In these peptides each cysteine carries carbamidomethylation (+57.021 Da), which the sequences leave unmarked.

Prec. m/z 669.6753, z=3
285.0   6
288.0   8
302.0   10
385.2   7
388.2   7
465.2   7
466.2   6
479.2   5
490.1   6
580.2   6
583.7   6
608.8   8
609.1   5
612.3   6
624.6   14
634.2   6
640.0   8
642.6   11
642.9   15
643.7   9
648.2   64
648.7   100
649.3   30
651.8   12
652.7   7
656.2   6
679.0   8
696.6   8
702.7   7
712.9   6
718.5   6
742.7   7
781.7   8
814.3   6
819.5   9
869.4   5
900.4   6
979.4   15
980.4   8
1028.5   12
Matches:
#1 LRDVVIGM(ox)GACTDSKVNR (prob. 99%)
Modified residues: oxidation on M8; Formula: C81H143N27O28S2; Calculated monoisotopic mass: 2006.0037 Da; Precursor mass error: +0.2 ppm; Matched intensity: 18%; From protein: Purine nucleoside phosphorylase DeoD-type (deoD, P0ABP9); Residues: 101-118; Protein's organism: Escherichia coli; Precursor neutral mass: 2006.004 Da; Residues whose order the peaks leave open: L1-R2, G7-M8, T12-K15, V16-R18
Assigned peaks:
388.2	y3
819.5	y7
979.4	y8
656.2	y12++
712.9	y13++
869.4	y16++
385.2	b3
900.4	b8
479.2	b9++
1028.5	b10
980.4	y8 isotope

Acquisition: The sample was obtained from Escherichia coli. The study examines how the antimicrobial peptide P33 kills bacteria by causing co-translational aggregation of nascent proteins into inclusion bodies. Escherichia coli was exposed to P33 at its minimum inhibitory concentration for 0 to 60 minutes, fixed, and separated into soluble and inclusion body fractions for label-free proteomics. The sample: material: cells. Proteolysis was carried out with trypsin. The spectra were recorded on LTQ Orbitrap Elite. Expect fragment mass errors of up to 0.5 m/z.